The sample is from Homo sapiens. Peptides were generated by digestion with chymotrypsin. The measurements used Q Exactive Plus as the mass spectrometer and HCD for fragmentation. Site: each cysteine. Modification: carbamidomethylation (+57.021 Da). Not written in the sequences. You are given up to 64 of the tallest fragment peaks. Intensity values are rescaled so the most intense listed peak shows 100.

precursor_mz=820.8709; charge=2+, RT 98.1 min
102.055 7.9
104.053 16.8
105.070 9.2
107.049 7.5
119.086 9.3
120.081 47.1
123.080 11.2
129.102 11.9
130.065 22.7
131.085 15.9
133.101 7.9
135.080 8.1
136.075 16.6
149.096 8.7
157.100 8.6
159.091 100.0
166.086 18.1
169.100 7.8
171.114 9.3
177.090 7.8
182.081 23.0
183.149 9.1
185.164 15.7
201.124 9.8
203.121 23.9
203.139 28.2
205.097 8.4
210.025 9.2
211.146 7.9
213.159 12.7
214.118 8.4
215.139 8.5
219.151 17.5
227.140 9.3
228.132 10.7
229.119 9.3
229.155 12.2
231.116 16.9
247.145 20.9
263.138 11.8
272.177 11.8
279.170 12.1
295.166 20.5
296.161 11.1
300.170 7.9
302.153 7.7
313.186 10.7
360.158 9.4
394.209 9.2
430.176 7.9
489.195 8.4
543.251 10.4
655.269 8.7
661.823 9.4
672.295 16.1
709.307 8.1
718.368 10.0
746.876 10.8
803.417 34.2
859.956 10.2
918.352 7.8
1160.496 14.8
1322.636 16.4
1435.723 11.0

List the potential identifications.
MVEEPSMNLEWLY
Estimated confidence: secure, 99%

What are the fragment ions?
ion	m/z
immonium W	159.091
a2	203.121
y1	182.081
y2	295.166
b2	231.116
immonium M	104.053
immonium Y	136.075
b10	1160.496
b3	360.158
b6-H2O	655.269
b4	489.195
immonium E	102.055
internal PSMN	430.176